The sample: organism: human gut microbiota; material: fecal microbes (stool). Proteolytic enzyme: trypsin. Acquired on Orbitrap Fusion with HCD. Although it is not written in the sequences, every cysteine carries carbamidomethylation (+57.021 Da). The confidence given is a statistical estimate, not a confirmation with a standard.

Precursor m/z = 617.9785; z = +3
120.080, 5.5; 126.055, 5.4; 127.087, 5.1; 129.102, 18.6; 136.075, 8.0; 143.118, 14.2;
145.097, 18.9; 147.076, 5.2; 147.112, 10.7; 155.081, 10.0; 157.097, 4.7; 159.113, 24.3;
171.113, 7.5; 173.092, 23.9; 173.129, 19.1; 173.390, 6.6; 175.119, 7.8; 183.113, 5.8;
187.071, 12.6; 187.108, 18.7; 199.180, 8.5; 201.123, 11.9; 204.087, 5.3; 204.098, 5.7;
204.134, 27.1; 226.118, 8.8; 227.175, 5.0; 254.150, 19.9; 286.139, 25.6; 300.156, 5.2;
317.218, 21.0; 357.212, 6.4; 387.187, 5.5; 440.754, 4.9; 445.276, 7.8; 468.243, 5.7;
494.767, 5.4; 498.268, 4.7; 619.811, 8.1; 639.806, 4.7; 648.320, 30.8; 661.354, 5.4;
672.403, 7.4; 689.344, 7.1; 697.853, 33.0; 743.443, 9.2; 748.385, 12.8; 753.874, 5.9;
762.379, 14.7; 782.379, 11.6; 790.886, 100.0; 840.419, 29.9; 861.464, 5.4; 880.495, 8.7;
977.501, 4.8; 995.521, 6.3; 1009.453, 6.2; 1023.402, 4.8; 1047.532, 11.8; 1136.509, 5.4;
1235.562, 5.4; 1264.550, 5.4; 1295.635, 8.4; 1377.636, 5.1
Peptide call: ATVGEVGNEDHANIQLGK
Match confidence: 99%
Competing matches: n/a
Modifications: none | Elemental formula: C77H126N24O29 | Calculated monoisotopic mass: 1850.9123 Da | Intensity explained: 77% | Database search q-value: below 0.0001 | Residues the ladder does not order: A1-T2, N8-E9, N13-I14
Explained peaks: 790.89 y15++ | 697.85 y13++ | 648.32 y12++ | 840.42 y16++ | 204.13 y2+ | 286.14 internal-VGE | 159.11 y3++ | 173.09 b2+ | 317.22 y3+ | 254.15 b3-H2O+ | 173.13 internal-TV-CO | 145.10 a2+ | 187.11 y2-NH3+ | 129.10 y1-H2O+ | 762.38 y14++ | 143.12 internal-LG-CO | 187.07 internal-GE | 201.12 internal-TV | 782.38 y15-NH3++ | 147.11 y1+ | 155.08 b2-H2O+ | 743.44 y7+ | 880.50 y8+ | 1295.64 y12+ | 619.81 y11++ | 445.28 y4+ | 171.11 internal-LG | 672.40 y6+ | 689.34 y13-NH3++ | 995.52 y9+ | 183.11 internal-TV-H2O | 387.19 internal-TVGE | 440.75 y8++ | 639.81 y12-NH3++ | 157.10 internal-VG | 498.27 y9++